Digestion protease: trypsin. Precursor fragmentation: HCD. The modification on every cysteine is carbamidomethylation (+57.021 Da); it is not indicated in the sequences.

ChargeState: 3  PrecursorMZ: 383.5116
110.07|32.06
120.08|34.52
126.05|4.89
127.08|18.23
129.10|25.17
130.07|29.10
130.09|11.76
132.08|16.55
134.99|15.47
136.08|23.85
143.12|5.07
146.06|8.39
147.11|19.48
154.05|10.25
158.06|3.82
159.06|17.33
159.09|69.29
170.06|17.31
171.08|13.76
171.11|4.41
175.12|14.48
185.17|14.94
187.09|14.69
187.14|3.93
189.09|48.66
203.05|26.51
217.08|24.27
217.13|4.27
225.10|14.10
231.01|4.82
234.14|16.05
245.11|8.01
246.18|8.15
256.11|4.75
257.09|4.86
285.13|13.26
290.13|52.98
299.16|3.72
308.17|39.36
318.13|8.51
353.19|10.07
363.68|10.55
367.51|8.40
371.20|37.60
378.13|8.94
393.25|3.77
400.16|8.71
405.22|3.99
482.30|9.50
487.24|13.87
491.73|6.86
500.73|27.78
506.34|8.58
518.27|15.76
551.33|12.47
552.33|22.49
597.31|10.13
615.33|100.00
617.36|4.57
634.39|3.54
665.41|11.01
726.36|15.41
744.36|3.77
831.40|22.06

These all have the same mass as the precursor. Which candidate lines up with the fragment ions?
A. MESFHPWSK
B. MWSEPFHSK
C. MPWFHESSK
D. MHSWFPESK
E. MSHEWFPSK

Candidate B: MWSEPFHSK. Matched b and y ion counts: 2 for A, 9 for B, 2 for C, 2 for D and 2 for E.

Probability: 0.99
Ions assigned: imm(H) 110.07, imm(F) 120.08, y_1-H2O 129.10, y_1-NH3 130.09, y_1 147.11, imm(W) 159.09, internal SE-CO 189.09, internal SE 217.08, internal HS 225.10, y_2 234.14, internal FH 285.13, a_2 290.13, y_5-H2O^2+ 299.16, y_5^2+ 308.17, b_2 318.13, y_3-H2O 353.19, y_6-H2O^2+ 363.68, y_3 371.20, y_8-NH3^2+ 500.73, y_4 518.27, y_5-H2O 597.31, y_5 615.33, y_6-H2O 726.36, y_6 744.36, y_7 831.40